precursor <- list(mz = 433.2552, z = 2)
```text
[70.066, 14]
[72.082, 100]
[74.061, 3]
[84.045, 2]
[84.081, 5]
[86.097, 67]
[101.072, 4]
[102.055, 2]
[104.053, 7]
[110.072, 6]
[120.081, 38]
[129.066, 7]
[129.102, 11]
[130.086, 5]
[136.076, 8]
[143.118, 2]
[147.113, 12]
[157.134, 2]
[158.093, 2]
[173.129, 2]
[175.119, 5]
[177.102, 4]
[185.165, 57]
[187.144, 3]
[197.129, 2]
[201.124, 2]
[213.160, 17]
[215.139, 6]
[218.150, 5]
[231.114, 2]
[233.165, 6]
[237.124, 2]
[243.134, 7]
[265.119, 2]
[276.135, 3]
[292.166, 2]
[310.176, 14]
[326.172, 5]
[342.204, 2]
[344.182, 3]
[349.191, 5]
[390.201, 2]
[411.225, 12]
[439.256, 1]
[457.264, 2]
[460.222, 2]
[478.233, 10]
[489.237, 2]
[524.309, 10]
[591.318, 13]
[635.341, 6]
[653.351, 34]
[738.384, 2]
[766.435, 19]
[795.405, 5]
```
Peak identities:
147.113	y1 +K
310.176	y2 +Y
411.225	y3 +T
524.309	y4 +L
653.351	y5 +E
766.435	y6 +L
213.160	b2 +VL
342.204	b3 +E
129.102	y1-H2O
130.086	y1-NH3
292.166	y2-H2O
635.341	y5-H2O
185.165	a2
187.144	internal LT-CO
197.129	internal LT-H2O
215.139	internal LT
237.124	internal TY-CO
243.134	internal LE
265.119	internal TY
326.172	internal ELT-H2O
344.182	internal ELT
457.264	internal LELT
72.082	imm V
74.061	imm T
84.045	imm E-H2O
84.081	imm K-NH3
86.097	imm L/I
102.055	imm E
136.076	imm Y
Matches:
#1 VLELTYK (near certain)
Formula: C41H68N8O12
Matched intensity: 73%
Cleavages seen: 6 of 6
Order not shown by the fragments: none
Likely also present: AGFIEMAK/2 at m/z 433.73, with b2 129.066, y2 218.150, b3 276.135, y3 349.191, y4 478.233, y5 591.318, y6 738.384, y7 795.405

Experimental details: Taxon: Methylocystis hydrogenophila. Experimental condition: strain: SC2; material: cells. The sample was digested using trypsin. For these measurements the instrument was Q Exactive.